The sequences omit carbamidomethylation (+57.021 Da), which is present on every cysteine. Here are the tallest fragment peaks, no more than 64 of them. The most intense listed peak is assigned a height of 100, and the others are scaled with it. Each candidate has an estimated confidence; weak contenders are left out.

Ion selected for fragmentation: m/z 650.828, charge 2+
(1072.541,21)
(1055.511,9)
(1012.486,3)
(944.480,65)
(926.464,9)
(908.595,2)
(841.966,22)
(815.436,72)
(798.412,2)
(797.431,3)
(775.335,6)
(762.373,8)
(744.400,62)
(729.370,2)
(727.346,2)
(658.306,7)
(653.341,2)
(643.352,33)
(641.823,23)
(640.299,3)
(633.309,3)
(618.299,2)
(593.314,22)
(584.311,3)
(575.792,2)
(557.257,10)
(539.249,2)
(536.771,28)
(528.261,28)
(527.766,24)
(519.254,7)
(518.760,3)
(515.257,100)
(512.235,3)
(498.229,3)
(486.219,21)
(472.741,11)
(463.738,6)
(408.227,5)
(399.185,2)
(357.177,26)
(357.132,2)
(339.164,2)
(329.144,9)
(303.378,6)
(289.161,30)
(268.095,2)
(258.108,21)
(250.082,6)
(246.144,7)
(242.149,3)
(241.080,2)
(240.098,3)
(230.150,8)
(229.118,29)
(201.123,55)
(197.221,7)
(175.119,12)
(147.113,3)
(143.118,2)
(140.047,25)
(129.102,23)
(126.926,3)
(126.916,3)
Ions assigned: 175.119: y1+ +R; 289.161: y2+ +N; 515.257: y4+ +PE; 643.352: y5+ +K; 744.400: y6+ +T; 815.436: y7+ +A; 944.480: y8+ +E; 472.741: y8++; 1072.541: y9+ +Q; 536.771: y9++; 593.314: y10++ +L; 229.118: b2+ +DL; 357.177: b3+ +Q; 486.219: b4+ +E; 557.257: b5+ +A; 658.306: b6+ +T; 1012.486: b9+ +KPE; 498.229: y4-NH3+; 797.431: y7-H2O+; 798.412: y7-NH3+; 926.464: y8-H2O+; 463.738: y8-H2O++; 1055.511: y9-NH3+; 527.766: y9-H2O++; 528.261: y9-NH3++; 584.311: y10-H2O++; 339.164: b3-H2O+; 539.249: b5-H2O+; 640.299: b6-H2O+; 201.123: a2+; 641.823: precursor-H2O++; 230.150: internal TK; 240.098: internal QE-H2O; 242.149: internal LQ; 258.108: internal QE; 329.144: internal QEA
Potential peptides:
1. DLQEATKPENR | 0.99
Mods: none
Chemical formula: C53H89N17O21
Share of listed intensity explained: 83%
Bond coverage: 9 of 10
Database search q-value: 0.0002

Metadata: Digestion: trypsin. The spectra were recorded with HCD fragmentation.